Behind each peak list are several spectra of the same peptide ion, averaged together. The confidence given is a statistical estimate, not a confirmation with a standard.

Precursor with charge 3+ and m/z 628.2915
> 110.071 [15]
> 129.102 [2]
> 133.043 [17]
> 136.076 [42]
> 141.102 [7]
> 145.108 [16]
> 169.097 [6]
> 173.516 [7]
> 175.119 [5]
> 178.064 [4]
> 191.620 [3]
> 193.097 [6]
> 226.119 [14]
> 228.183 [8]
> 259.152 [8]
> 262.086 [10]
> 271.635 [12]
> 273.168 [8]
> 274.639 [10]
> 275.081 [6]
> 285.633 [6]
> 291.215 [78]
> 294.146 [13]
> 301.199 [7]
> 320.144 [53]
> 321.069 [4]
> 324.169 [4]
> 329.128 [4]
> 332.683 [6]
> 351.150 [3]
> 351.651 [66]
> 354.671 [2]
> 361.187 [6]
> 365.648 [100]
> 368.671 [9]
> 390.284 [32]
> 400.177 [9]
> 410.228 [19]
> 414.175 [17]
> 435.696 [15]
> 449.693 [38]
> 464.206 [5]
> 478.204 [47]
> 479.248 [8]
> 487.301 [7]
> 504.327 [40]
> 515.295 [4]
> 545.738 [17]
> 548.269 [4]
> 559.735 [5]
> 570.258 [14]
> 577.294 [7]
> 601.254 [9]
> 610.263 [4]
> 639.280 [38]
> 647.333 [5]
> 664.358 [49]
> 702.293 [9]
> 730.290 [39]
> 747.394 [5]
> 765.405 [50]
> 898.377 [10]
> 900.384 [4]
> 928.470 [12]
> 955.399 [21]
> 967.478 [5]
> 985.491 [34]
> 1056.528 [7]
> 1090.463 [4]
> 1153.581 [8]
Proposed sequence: (+144.10)-QHC(+57.02)C(+57.02)PAGYTC(+57.02)NVK(+144.10), 99%
Modifications: an iTRAQ 4-plex tag on the N-terminus, carbamidomethylation on C3, carbamidomethylation on C4, carbamidomethylation on C10 and an iTRAQ 4-plex tag on K13
Molecular formula: C72[13C]6H123N23[15N]2O23S3
Intensity explained: 72%
Cleavages seen: 12 of 12
Order not shown by the fragments: none
Assignments:
- y1, 291.22
- y2, 390.28
- y3, 504.33
- y4, 664.36
- y4²⁺, 332.68
- y5, 765.41
- y6, 928.47
- y7, 985.49
- y8, 1056.53
- y9, 1153.58
- y9²⁺, 577.29
- b1, 273.17
- b2, 410.23
- b3, 570.26
- b3²⁺, 285.63
- b4, 730.29
- b4²⁺, 365.65
- b5²⁺, 414.18
- b6, 898.38
- b6²⁺, 449.69
- b7, 955.40
- b7²⁺, 478.20
- b8²⁺, 559.74
- b9²⁺, 610.26
- y3-NH3, 487.30
- y4-NH3, 647.33
- y4-NH3²⁺, 324.17
- y5-H2O, 747.39
- y7-H2O, 967.48
- b9-H2O²⁺, 601.25
- a4, 702.29
- internal PA-CO, 141.10
- internal PA, 169.10
- internal PAG, 226.12
- internal TC(+57.02), 262.09
- internal C(+57.02)N, 275.08
- internal C(+57.02)C(+57.02), 321.07
- internal C(+57.02)PA, 329.13
- imm(H), 110.07
- imm(C(cam)), 133.04
- imm(Y), 136.08
- intact tag, 145.11

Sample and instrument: This sample is of Plasmodium falciparum origin. MS/MS fragmentation: HCD.